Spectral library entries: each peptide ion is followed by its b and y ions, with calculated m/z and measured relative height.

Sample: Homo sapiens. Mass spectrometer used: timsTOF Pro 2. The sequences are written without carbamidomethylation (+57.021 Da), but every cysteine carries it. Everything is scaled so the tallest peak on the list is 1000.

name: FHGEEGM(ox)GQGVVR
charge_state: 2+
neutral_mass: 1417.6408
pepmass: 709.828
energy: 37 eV
m/z	int	Ion
430.277	593	y4
600.241	628	b5
819.414	465	y8
1134.521	942	y11
1244.536	1000	b12

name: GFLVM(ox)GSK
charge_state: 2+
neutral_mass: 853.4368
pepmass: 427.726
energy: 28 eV
m/z	int	Ion
291.166	1000	y3
318.181	897	b3
417.250	546	b4
438.202	557	y4
537.270	784	y5
621.307	742	b6
650.354	969	y6
708.339	629	b7

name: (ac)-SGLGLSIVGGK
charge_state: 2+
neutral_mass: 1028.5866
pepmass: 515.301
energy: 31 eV
m/z	int	Ion
560.340	1000	y6
673.424	500	y7
769.445	508	b8
843.530	477	y9
900.551	315	y10

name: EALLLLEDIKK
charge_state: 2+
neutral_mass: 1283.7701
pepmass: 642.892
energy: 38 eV
m/z	int	Ion
201.087	333	b2
275.208	1000	y2
314.171	720	b3
427.255	750	b4
503.319	689	y4
540.339	356	b5
632.361	462	y5
653.423	651	b6
745.445	947	y6
858.529	629	y7
897.493	333	b8
971.614	644	y8
1084.698	371	y9
1138.672	508	b10
1155.735	318	y10

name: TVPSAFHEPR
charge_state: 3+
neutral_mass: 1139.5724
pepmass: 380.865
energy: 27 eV
m/z	int	Ion
378.693	642	y6(2+)
401.214	328	y3
422.209	664	y7(2+)
538.273	373	y4
685.342	575	y5
756.379	425	y6
843.411	1000	y7

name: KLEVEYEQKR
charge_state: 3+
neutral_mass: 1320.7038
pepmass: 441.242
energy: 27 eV
m/z	int	Ion
303.214	56	y2
362.193	506	y5(2+)
371.229	478	b3
426.714	668	y6(2+)
431.272	315	y3
470.297	348	b4
476.248	686	y7(2+)
540.770	590	y8(2+)
560.315	534	y4
597.312	1000	y9(2+)
599.340	444	b5
723.378	865	y5
762.403	270	b6
852.421	444	y6
951.489	354	y7
1080.532	332	y8